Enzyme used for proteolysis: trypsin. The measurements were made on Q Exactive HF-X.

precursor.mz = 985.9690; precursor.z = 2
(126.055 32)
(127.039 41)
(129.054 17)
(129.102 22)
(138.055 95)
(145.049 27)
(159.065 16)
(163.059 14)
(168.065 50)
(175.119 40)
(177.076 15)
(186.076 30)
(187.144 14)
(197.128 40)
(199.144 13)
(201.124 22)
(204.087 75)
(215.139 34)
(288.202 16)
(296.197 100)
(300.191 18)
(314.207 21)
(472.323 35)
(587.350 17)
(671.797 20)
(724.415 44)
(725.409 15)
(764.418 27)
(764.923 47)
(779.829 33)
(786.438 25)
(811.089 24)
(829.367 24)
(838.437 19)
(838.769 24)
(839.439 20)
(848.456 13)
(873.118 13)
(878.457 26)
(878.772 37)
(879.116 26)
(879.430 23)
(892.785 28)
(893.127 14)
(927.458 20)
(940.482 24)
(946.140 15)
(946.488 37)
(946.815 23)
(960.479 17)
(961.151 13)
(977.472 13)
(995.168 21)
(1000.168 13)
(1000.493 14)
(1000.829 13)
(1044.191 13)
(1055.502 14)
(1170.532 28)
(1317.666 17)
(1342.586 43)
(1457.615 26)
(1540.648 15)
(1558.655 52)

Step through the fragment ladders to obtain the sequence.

Precursor (2+) at m/z 985.9690: neutral mass 1969.923 Da.

Take water plus a proton (19.018) as the start and read the y series from the C-terminus:
y1 175.119: +156.101 = R
y2 288.202: +113.083 = L/I
y4 472.323: +184.121 = a mass that would fit A + L/I
y5 587.350: +115.027 = D
y6 724.415: +137.065 = H
y7 839.439: +115.024 = D
y8 940.482: +101.043 = T
y9 1055.502: +115.020 = D
y10 1170.532: +115.030 = D
y12 1342.586: +172.054 = a mass that would fit D + G
y13 1457.615: +115.029 = D
y14 1558.655: +101.040 = T
End of the y ladder to MH+: 412.28 = unidentified residues

The b series goes from the N-terminus, and its starting value is a proton (1.007):
b2 215.139: +214.132 = a mass that would fit L/I + T
b3 314.207: +99.068 = V

Given the precursor mass, the b ion at 314.207 and the y ion at 1558.655 break bonds that are 99.08 apart: V

Sequence with mass gaps: [214.132 Da]VVTD[172.054 Da]DDTDHD[184.121 Da]LR. Each L may be isoleucine.

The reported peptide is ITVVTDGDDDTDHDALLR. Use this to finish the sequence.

214.132 Da is IT, whose residues add up to 214.132.
172.054 Da is GD, whose residues add up to 172.048.
184.121 Da is AL, whose residues add up to 184.121.
The whole peptide comes to 1969.923 Da, against 1969.923 measured.

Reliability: 99%
Peak labels:
mz,ion
175.119,y1
187.144,a2
197.128,b2-H2O
215.139,b2
288.202,y2
296.197,b3-H2O
300.191,int. TVV
314.207,b3
472.323,y4
587.350,y5
671.797,y12^2
724.415,y6
779.829,y14^2
829.367,y15^2
839.439,y7
940.482,y8
1055.502,y9
1170.532,y10
1342.586,y12
1457.615,y13
1540.648,y14-H2O
1558.655,y14